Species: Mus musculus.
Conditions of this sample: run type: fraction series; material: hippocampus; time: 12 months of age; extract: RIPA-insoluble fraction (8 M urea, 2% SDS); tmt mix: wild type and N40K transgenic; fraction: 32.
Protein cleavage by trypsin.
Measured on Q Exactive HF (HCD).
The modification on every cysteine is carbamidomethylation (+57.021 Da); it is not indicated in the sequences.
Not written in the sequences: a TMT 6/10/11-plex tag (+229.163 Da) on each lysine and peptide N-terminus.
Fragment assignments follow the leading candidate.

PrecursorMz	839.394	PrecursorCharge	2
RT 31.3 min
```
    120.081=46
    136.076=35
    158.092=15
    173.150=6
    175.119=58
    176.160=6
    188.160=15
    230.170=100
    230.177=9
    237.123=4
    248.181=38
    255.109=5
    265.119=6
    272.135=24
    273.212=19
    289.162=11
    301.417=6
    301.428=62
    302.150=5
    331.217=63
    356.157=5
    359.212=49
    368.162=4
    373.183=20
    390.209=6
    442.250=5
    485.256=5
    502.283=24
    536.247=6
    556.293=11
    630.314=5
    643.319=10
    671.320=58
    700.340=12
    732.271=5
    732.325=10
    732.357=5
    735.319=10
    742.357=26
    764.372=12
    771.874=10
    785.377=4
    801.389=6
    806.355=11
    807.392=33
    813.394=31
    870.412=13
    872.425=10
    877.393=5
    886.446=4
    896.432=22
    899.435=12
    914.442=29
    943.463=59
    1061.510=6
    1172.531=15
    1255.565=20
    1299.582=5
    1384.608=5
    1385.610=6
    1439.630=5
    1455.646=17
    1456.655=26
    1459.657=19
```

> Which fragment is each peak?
[(120.08, "immonium F"), (136.08, "immonium Y"), (158.09, "y1-NH3+"), (175.12, "y1+"), (230.17, "tag ion"), (272.14, "y2-NH3+"), (289.16, "y2+"), (331.22, "a1+"), (359.21, "b1+"), (373.18, "y3-NH3+"), (390.21, "y3+"), (442.25, "b2-CH4SO+"), (536.25, "y4-NH3+"), (556.29, "b3-CH4SO+"), (671.32, "b4-CH4SO+"), (700.34, "y5+"), (735.32, "b4+"), (742.36, "b5-CH4SO+"), (801.39, "y6+"), (806.36, "b5+"), (807.39, "p-CH4SO++"), (813.39, "b6-CH4SO+"), (872.43, "y7+"), (877.39, "b6+"), (914.44, "b7-CH4SO+"), (943.46, "y8+"), (1061.51, "b8-CH4SO+"), (1172.53, "y10+"), (1255.57, "y11-CH4SO+")]

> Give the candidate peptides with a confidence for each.
EM[Oxidation]NDAATFYTNR - very high, 99%

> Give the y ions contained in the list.
y1, y2, y3, y5, y6, y7, y8 and y10.